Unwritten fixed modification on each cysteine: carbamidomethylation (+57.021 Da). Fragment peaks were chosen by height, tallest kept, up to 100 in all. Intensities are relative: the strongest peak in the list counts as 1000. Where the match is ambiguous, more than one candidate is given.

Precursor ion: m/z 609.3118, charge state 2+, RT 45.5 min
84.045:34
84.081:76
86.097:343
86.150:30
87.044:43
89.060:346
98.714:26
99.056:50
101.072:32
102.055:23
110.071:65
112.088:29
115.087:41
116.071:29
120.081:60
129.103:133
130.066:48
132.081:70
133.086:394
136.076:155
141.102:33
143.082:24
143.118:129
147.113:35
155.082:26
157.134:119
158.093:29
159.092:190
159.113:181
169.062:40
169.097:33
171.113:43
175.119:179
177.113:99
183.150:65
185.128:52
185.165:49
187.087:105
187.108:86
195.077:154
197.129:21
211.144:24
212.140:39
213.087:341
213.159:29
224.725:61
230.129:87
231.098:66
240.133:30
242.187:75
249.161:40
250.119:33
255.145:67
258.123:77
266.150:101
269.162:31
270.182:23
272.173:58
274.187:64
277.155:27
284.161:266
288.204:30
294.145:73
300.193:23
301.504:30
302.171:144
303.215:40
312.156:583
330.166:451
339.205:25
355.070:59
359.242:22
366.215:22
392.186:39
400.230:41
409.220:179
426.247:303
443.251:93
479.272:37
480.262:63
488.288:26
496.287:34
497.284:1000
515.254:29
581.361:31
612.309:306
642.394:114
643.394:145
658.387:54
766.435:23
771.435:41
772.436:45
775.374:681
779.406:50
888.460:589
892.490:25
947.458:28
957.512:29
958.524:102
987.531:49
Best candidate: [Acetyl]-TSVLYDAPGPR - 0.99
Calculated mass: 1216.6088 Da; Precursor error: +0.2 ppm; Share of listed intensity explained: 58%; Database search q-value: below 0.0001; From protein: Amino acid ABC transporter permease (OGH68_27315, A0ABY6ICS2); Location: 2-12; Precursor neutral mass: 1216.609 Da; Order not fixed by the main ion series: T1-S2, P8-G9
Marked peaks: y1 +R (175.119) | y2 +P (272.173) | y4 +PG (426.247) | y5 +A (497.284) | y6 +D (612.309) | y7 +Y (775.374) | y8 +L (888.460) | y9 +V (987.531) | b2 +[Acetyl]-TS (231.098) | b3 +V (330.166) | b4 +L (443.251) | y1-NH3 (158.093) | y2-NH3 (255.145) | y4-NH3 (409.220) | y5-NH3 (480.262) | b2-H2O (213.087) | b3-H2O (312.156) | a1 (116.071) | a3 (302.171) | AP-CO internal (141.102) | PG internal (155.082) | SV-CO internal (159.113) | AP internal (169.097) | VL-CO internal (185.165) | SV internal (187.108) | VL internal (213.159) | LY-CO internal (249.161) | LY internal (277.155) | SVL internal (300.193) | LYD internal (392.186) | immonium L/I (86.097) | immonium R-NH3 (112.088) | immonium Y (136.076)

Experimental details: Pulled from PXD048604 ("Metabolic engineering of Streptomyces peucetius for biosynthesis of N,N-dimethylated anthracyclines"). The sample is from Streptomyces peucetius subsp. caesius. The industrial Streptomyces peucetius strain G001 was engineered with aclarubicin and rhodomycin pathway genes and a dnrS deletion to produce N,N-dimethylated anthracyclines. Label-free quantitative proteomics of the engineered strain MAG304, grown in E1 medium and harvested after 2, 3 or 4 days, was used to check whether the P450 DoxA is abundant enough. Peptides were produced with trypsin as the protease. Fragmentation by HCD; spectra measured on Q Exactive HF.